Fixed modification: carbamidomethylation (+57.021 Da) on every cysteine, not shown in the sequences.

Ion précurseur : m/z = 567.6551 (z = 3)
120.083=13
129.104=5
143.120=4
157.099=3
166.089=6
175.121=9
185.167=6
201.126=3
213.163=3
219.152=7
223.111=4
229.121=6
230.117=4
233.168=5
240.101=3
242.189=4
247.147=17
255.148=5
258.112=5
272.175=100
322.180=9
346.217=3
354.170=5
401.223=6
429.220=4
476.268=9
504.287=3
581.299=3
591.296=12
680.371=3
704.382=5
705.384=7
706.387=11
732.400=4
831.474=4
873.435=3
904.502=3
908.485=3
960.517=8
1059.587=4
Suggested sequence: QELVEVVEFLKDPR - 90%
Modified residues: none | Chemical formula: C77H125N19O24 | Calculated monoisotopic mass: 1699.9145 Da | Share of listed intensity explained: 52% | Bonds covered: 4 of 13 | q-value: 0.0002 | Order taken from the database: Q1-E2, L3-V7, E8-D12
Explained peaks: Imm-F 120.083; y1 175.121; a2 230.117; b2-H2O 240.101; y2-NH3 255.148; b2 258.112; y2 272.175; b3-NH3 354.170; b5-H2O 581.299; b6-H2O 680.371; b12-H2O^2 706.387; y7 904.502; b8-H2O 908.485

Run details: Enzymatic digestion was performed using trypsin. Spectra from Q Exactive HF-X, fragmentation method HCD.